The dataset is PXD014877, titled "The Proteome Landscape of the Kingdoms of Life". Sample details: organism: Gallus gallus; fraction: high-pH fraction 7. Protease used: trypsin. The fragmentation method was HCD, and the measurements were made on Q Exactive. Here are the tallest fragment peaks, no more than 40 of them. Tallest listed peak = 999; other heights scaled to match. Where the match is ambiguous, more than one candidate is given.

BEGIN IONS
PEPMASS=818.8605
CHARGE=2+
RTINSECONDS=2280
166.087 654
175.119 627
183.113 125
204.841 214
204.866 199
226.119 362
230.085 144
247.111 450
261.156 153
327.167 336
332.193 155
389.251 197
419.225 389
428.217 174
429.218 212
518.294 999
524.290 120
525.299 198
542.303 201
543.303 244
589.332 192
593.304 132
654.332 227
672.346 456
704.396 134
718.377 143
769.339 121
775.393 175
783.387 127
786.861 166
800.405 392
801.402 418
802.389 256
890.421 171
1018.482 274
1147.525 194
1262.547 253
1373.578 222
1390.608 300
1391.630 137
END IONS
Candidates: {"VM[Oxidation]QDEGNEEGLSANK": 0.99}
PTMs: oxidation on M2
Formula: C64H105N19O29S
Mass error: +1.1 ppm
Explained intensity: 28%
Protein match: PBX homeobox interacting protein 1 (PBXIP1, A0A8V1AI75)
Fragment annotation: b2-CH4SO 183.113; b2 247.111; y2 261.156; y3 332.193; y4 419.225; y6 589.332; y7 718.377; precursor-CH4SO 2+ 786.861; y10 1018.482; y11 1147.525; y12 1262.547; y13-NH3 1373.578; y13 1390.608